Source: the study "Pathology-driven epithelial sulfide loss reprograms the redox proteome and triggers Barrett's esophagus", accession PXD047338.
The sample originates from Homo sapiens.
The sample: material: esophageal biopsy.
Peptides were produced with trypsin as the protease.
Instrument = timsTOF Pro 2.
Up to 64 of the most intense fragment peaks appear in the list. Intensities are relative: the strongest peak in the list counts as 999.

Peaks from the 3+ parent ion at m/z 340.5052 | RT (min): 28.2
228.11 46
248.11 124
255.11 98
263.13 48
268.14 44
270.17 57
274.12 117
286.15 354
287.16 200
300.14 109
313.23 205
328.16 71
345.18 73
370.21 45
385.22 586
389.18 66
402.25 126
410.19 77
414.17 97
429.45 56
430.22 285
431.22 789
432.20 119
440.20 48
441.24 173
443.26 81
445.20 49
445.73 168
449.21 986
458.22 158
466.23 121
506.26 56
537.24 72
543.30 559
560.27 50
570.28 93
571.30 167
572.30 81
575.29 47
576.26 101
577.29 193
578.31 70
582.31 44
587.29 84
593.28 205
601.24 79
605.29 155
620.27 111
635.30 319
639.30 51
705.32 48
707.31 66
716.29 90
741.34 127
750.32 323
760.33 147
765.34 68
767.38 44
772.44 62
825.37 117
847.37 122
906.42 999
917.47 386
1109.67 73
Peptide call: IRDWYQ[Ammonia-loss]R
Confidence: 70%
Lower-ranked matches: none
Neutral mass: 1018.494 Da
Annotation: 268.14 (y2-H2O); 286.15 (y2); 385.22 (b3); 445.20 (y6-NH3^2); 449.21 (y3); 458.22 (internal RDW); 543.30 (a4); 571.30 (b4); 635.30 (y4); 750.32 (y5); 906.42 (y6)